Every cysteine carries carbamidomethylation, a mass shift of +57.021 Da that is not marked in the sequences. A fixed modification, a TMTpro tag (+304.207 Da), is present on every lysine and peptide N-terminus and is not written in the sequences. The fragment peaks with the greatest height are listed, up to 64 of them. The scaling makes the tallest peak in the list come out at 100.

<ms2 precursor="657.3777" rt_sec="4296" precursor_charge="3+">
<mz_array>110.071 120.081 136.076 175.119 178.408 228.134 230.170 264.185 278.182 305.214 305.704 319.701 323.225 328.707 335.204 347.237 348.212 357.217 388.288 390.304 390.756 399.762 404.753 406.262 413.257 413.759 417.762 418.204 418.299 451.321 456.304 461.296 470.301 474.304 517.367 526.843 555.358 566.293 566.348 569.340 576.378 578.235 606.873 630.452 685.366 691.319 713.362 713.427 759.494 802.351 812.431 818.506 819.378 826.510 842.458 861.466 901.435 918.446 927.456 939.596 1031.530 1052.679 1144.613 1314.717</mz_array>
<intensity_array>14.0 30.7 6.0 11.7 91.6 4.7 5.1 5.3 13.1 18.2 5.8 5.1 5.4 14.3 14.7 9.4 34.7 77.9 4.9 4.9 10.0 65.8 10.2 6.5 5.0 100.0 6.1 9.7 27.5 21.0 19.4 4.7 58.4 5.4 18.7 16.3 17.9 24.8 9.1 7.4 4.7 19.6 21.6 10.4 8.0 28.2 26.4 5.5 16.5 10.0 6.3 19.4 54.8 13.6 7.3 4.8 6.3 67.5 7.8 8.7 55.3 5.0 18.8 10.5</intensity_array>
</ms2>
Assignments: 413.759 b5++; 357.217 b4++; 918.446 y8; 470.301 b6++; 1031.530 y9; 819.378 y7; 348.212 b4-H2O++; 691.319 y6; 418.299 b1; 578.235 y5; 1144.613 y10; 305.214 intact tag; 555.358 b2; 526.843 b7++; 328.707 b3++; 110.071 immonium H; 826.510 b5; 278.182 b2++; 175.119 y1; 1314.717 y12; 404.753 b5-H2O++; 802.351 y7-NH3; 418.204 y4; 939.596 b6; 713.427 b4; 319.701 b3-H2O++; 1052.679 b7; 390.304 a1; 461.296 b6-H2O++; 576.378 b8++; 228.134 int. VQ
Potential peptides:
1. LHTGLLLVQLCGGER - 99%
Chemical formula: C80[13C]7H149N23[15N]2O24S
Precursor mass error: +0.5 ppm
Explained intensity: 59%

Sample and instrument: The sample was taken from Homo sapiens. Conditions of this sample: strain: HCT116; material: cell lysate; extract: soluble fraction after 48-58 °C heat gradient; multiplexed treatments: water control, O-acetyl-ADP-ribose, ADP-ribose, nicotinamide, NAD, AMP (1 mM each). Digestion protease: trypsin. The fragmentation method was HCD, and the measurements were made on Orbitrap Fusion Lumos.